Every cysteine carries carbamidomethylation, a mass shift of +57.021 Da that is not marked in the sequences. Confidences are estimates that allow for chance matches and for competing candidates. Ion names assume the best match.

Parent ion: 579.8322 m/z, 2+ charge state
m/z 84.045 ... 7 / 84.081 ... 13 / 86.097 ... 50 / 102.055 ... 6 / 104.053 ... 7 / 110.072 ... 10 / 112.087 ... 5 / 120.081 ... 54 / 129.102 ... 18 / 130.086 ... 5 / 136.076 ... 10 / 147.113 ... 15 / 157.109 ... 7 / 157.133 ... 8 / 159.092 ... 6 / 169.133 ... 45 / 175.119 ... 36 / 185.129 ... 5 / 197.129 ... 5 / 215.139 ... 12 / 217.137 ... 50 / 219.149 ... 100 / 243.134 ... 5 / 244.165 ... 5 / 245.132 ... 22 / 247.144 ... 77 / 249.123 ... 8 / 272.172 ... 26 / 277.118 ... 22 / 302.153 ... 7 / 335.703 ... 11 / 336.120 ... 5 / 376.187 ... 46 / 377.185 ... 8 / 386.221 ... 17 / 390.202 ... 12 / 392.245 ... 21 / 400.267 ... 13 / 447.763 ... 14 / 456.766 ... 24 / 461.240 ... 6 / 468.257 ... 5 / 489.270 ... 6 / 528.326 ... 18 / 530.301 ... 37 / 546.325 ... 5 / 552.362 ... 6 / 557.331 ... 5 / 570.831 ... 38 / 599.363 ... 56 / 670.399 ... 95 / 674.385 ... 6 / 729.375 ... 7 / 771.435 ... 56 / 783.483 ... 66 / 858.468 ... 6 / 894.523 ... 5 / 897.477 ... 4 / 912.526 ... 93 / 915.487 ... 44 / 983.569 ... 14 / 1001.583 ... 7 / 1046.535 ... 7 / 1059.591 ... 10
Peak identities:
* 175.119 = y1 +R
* 272.172 = y2 +P
* 400.267 = y3 +K
* 528.326 = y4 +Q
* 599.363 = y5 +A
* 670.399 = y6 +A
* 335.703 = y6++
* 783.483 = y7 +L
* 392.245 = y7++
* 912.526 = y8 +E
* 456.766 = y8++
* 1059.591 = y9 +F
* 530.301 = y9++
* 247.144 = b2 +VF
* 376.187 = b3 +E
* 489.270 = b4 +L
* 157.109 = y1-H2O
* 894.523 = y8-H2O
* 447.763 = y8-H2O++
* 219.149 = a2
* 570.831 = prec-H2O++
* 157.133 = int LA-CO
* 185.129 = int LA
* 215.139 = int EL-CO
* 243.134 = int EL
* 249.123 = int FE-CO
* 277.118 = int FE
* 390.202 = int FEL
* 461.240 = int FELA
* 84.045 = immonium E-H2O
* 84.081 = immonium K-NH3
* 86.097 = immonium L/I
* 102.055 = immonium E
* 112.087 = immonium R-NH3
* 120.081 = immonium F
Hits:
* VFELAAQKPR, probability 99%
Modified residues: none; Chemical formula: C53H87N15O14; Theoretical neutral mass: 1157.6557 Da; Mass error: -5.0 ppm; Bond coverage: 9 of 9; Precursor neutral mass: 1157.650 Da

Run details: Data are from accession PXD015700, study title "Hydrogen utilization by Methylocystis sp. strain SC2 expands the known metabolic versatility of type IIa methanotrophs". Biological source: Methylocystis hydrogenophila. Sample details: strain: SC2; material: cells. Digestion enzyme: trypsin. The mass spectrometer was Q Exactive.